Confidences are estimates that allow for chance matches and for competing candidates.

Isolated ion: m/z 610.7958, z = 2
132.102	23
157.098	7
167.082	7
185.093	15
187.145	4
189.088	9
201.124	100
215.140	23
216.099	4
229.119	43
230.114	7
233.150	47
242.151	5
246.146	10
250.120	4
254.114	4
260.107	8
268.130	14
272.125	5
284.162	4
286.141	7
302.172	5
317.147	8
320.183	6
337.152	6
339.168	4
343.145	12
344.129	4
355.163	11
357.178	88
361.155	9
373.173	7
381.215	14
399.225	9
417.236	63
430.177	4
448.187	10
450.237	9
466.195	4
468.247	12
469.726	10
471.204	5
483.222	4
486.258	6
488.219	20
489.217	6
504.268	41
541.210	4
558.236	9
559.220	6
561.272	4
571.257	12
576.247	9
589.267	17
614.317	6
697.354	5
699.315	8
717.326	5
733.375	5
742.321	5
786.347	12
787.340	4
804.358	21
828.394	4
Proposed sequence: DIQMTQSPSTL
Chance of being right: 0.99
Elemental formula: C50H85N13O20S | Theoretical neutral mass: 1219.5755 Da | Mass error: +1.3 ppm | Explained intensity: 83% | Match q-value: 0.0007 | Order taken from the database: D1-I2
Interpreted peaks: y1 (132.102), y2 (233.150), y3 (320.183), y4 (417.236), y5 (504.268), y7 (733.375), b2 (229.119), b3 (357.178), b4 (488.219), b5 (589.267), b6 (717.326), b7 (804.358), y2-18 (215.140), y3-18 (302.172), y4-18 (399.225), y5-18 (486.258), y6-18 (614.317), b3-18 (339.168), b5-18 (571.257), b6-18 (699.315), b7-18 (786.347), b7-17 (787.340), a2 (201.124), a5 (561.272), internal SP-28 (157.098), internal SP-18 (167.082), internal SP (185.093), internal ST (189.088), internal QS (216.099), internal TQ (230.114), internal IQ (242.151), internal SPS-18 (254.114), internal QM (260.107), internal PST-18 (268.130), internal SPS (272.125), internal PST (286.141), internal TQS (317.147), internal QMT-18 (343.145), internal QMT (361.155), internal SPST (373.173), internal MTQS (448.187), internal QMTQ (489.217)

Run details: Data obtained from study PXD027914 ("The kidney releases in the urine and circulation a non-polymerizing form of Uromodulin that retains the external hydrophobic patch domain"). Origin (species): Homo sapiens. The sample: method: Orbitrap Fusion Lumos, chymotrypsin digest, EThcD. Protein digestion was performed with chymotrypsin. Fragmentation used: HCD.